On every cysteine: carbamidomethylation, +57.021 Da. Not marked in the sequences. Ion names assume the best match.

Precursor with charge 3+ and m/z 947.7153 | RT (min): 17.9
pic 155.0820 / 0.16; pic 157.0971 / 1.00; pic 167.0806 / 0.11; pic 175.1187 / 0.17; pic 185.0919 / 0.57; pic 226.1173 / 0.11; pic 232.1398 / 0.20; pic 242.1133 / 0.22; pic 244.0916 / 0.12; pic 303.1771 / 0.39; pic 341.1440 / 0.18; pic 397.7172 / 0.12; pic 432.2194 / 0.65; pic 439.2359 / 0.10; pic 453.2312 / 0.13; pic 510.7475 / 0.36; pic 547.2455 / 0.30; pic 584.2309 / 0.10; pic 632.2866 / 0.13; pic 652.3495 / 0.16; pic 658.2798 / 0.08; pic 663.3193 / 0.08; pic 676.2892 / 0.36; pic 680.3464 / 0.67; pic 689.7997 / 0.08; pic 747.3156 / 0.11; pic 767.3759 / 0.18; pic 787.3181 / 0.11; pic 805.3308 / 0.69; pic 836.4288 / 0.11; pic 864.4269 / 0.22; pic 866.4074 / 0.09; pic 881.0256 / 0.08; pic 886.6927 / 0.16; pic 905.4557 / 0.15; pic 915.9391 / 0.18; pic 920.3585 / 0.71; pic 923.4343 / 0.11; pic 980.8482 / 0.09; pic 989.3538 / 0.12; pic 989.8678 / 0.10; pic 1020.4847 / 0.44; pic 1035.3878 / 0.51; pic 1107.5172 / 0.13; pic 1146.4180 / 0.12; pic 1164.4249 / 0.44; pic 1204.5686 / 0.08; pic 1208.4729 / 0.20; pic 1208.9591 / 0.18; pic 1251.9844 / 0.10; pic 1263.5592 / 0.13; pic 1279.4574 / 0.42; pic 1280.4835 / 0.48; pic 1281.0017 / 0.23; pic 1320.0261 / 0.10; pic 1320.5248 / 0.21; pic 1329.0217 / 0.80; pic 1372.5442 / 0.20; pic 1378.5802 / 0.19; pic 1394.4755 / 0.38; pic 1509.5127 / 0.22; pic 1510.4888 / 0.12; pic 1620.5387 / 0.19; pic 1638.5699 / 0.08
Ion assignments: 155.0820 = internal PG | 157.0971 = a(2)+ | 167.0806 = b(2)-H2O+ | 175.1187 = y(1)+ | 185.0919 = b(2)+ | 226.1173 = internal QP | 232.1398 = y(2)+ | 242.1133 = internal SPG | 244.0916 = internal QD | 303.1771 = y(3)+ | 341.1440 = internal PQD | 432.2194 = y(4)+ | 547.2455 = y(5)+ | 584.2309 = internal PQDQD | 658.2798 = y(6)-H2O+ | 676.2892 = y(6)+ | 787.3181 = y(7)-H2O+ | 805.3308 = y(7)+ | 864.4269 = b(9)+ | 920.3585 = y(8)+ | 980.8482 = y(17)-NH3++ | 989.3538 = y(17)++ | 1035.3878 = y(9)+ | 1146.4180 = y(10)-H2O+ | 1164.4249 = y(10)+ | 1204.5686 = b(12)+ | 1208.4729 = y(21)++ | 1251.9844 = y(22)++ | 1279.4574 = y(11)+ | 1320.0261 = y(24)-H2O++ | 1320.5248 = y(24)-H2O++ iso1 | 1329.0217 = y(24)++ | 1372.5442 = y(25)++ | 1394.4755 = y(12)+ | 1509.5127 = y(13)+ | 1620.5387 = y(14)-NH3+
Candidates: {"PSPGSPRGQPQDQDDDEDDEEDEAGR": "99%"}
Mods: none
Molecular formula: C110H165N35O54
Observed mass: 2840.124 Da
Residues the ladder does not order: P3-G4, P6-Q9, P10-D12

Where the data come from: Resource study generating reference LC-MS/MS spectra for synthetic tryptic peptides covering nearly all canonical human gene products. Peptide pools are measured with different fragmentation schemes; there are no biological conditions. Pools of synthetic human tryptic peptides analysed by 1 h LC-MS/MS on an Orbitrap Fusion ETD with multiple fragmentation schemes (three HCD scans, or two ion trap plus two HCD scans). The sample: run type: standard. Frag. method: HCD. The peptides are synthetic standards.